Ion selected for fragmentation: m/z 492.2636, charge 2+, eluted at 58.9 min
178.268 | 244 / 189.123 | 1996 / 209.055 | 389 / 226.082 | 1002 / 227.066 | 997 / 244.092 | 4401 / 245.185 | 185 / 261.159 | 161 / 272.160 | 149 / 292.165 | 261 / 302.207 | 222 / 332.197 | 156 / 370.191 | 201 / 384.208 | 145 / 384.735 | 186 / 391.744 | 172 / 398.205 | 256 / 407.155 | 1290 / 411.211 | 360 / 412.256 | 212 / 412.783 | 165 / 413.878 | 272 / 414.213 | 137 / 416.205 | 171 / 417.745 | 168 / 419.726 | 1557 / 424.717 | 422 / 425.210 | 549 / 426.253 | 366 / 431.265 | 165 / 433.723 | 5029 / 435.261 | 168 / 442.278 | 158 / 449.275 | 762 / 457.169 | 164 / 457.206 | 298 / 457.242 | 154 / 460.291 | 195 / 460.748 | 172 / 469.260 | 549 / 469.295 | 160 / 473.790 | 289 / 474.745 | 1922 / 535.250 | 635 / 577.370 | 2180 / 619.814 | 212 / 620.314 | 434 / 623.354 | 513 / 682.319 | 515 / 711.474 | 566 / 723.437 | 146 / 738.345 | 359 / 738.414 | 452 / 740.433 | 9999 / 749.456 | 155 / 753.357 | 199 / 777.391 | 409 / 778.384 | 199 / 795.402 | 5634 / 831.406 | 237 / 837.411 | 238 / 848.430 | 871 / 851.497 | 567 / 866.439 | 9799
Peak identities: 189.12 (y2 +AV); 302.21 (y3 +L); 449.28 (y4 +F); 577.37 (y5 +K); 740.43 (y6 +Y); 244.09 (b2 +DQ); 407.16 (b3 +Y); 535.25 (b4 +K); 682.32 (b5 +F); 795.40 (b6 +L); 398.21 (b6++); 866.44 (b7 +A); 433.72 (b7++); 431.27 (y4-H2O); 226.08 (b2-H2O); 227.07 (b2-NH3); 777.39 (b6-H2O); 848.43 (b7-H2O); 424.72 (b7-H2O++); 425.21 (b7-NH3++); 261.16 (FL internal); 292.17 (YK internal); 332.20 (FLA internal); 460.29 (KFLA internal)
Likeliest peptide: DQYKFLAV, high, 99%
Modified residues: none | Formula: C47H70N10O13 | Calculated mass: 982.5124 Da | Source protein: NADH dehydrogenase [ubiquinone] 1 alpha subcomplex subunit 4-like 2 (NDUFA4L2, Q9NRX3) | Position in protein: 66-73 | Protein's organism: Homo sapiens | Residues whose order the peaks leave open: D1-Q2

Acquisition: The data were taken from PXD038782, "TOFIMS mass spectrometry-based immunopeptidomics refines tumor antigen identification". The analysed material came from Homo sapiens. A protease was not used on the sample before the peptides were measured. Fragmentation by CID.